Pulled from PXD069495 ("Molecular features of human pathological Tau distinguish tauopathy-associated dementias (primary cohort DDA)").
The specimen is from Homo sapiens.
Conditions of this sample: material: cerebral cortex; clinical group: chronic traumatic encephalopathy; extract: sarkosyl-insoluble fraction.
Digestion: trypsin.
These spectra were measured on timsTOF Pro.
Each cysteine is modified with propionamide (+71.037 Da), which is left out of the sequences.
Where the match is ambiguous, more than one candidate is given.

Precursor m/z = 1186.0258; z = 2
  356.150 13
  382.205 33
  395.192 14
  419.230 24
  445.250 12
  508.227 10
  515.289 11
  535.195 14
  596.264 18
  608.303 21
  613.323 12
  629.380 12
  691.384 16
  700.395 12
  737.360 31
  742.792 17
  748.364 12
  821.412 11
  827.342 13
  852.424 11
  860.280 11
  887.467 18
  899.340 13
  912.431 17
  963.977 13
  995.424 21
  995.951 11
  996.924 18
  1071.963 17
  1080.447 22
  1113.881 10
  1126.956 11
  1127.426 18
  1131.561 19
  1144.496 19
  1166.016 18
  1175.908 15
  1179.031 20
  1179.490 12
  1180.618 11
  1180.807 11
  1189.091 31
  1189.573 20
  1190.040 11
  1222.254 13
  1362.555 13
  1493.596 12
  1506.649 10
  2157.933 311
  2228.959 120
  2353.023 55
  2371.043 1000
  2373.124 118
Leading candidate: AAAPAPEEEMDECEQALAAEPK
Probability: 0.90
Could also be: none found
Monoisotopic mass: 2370.0355 Da | Explained intensity: 66% | Bonds covered: 6 of 21 | Neutral mass: 2370.037 Da
Marked peaks:
m/z 382.205: b5
m/z 395.192: PAPE internal
m/z 515.289: y5
m/z 608.303: b7
m/z 737.360: b8
m/z 995.424: y17++
m/z 2157.933: y19
m/z 2228.959: y20
m/z 2371.043: prec